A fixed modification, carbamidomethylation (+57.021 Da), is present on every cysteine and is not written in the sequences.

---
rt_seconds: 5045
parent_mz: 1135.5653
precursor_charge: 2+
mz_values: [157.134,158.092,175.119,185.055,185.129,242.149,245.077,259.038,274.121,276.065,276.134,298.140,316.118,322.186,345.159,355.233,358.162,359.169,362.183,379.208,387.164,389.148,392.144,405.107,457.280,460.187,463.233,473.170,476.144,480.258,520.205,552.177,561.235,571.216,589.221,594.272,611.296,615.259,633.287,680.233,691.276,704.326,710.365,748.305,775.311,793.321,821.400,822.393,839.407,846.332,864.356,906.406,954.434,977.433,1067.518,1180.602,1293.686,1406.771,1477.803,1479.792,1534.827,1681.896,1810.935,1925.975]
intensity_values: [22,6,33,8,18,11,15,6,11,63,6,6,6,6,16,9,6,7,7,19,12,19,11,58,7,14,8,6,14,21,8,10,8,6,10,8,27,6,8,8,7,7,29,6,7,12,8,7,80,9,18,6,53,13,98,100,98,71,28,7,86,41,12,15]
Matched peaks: 175.119 (y1), 322.186 (y2), 379.208 (y3), 480.258 (y4), 611.296 (y5), 710.365 (y6), 839.407 (y7), 954.434 (y8), 1067.518 (y9), 1180.602 (y10), 1293.686 (y11), 1406.771 (y12), 1477.803 (y13), 1534.827 (y14), 1681.896 (y15), 1810.935 (y16), 1925.975 (y17), 185.129 (b2), 345.159 (b3), 460.187 (b4), 589.221 (b5), 793.321 (b7), 864.356 (b8), 977.433 (b9), 158.092 (y1-NH3), 362.183 (y3-NH3), 463.233 (y4-NH3), 594.272 (y5-NH3), 821.400 (y7-H2O), 571.216 (b5-H2O), 775.311 (b7-H2O), 157.134 (a2), 561.235 (a5), 242.149 (internal GAL), 245.077 (internal DE), 274.121 (internal LC), 276.065 (internal CD), 276.134 (internal FGA), 355.233 (internal GALL), 358.162 (internal IDE), 389.148 (internal LCD), 392.144 (internal DEF), 405.107 (internal CDE), 552.177 (internal CDEF)
Possible peptides:
- ALCDEFGALLIIDEVMTGFR, 0.99
Chemical formula: C101H160N24O31S2
Precursor error: +1.7 ppm
Explained intensity: 89%
Bond coverage: 18 of 19
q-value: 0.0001
Protein: Glutamate-1-semialdehyde 2,1-aminomutase (hemL, Q8X4V5)
Position in protein: 225-244
Measured neutral mass: 2269.116 Da
Order not shown by the fragments: A1-L2

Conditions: Material from Escherichia coli was analysed. The digest was prepared with trypsin. Instrument and fragmentation method: Q Exactive, HCD.